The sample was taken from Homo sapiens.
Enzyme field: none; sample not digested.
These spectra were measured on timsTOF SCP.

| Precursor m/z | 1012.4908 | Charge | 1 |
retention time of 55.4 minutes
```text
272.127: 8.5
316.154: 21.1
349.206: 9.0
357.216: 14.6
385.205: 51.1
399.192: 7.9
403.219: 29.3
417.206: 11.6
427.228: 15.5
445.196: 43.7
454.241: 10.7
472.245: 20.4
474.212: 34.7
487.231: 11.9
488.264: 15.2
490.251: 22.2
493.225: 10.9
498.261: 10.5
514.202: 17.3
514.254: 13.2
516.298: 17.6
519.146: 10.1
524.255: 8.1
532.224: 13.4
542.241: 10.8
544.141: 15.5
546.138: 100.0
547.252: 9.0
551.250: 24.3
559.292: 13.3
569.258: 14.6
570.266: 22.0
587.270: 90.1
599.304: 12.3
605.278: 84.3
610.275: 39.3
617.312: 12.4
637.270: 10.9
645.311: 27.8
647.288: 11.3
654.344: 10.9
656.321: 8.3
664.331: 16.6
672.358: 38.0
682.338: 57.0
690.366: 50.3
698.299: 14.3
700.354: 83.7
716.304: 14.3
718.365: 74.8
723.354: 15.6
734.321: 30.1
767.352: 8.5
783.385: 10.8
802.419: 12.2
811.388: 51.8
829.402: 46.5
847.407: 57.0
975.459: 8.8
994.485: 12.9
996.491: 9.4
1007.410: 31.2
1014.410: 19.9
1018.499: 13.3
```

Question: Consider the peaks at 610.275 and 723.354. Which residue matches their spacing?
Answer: gap=113.079; residue=leucine or isoleucine (L/I); residue mass=113.084

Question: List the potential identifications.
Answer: TTSISDLEF (near certain, 99%)

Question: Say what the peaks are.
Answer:
610.28 y5+
723.35 y6+ +I
403.22 b4+
490.25 b5+ +S
605.28 b6+ +D
718.37 b7+ +L
847.41 b8+ +E
385.21 b4-H2O+
472.25 b5-H2O+
587.27 b6-H2O+
700.35 b7-H2O+
829.40 b8-H2O+
690.37 a7+
994.49 p-H2O+
316.15 int(ISD)
445.20 int(SDLE)

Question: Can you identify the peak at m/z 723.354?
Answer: m/z 723.354: y6+, the last 6 residues (ISDLEF), charge 1+.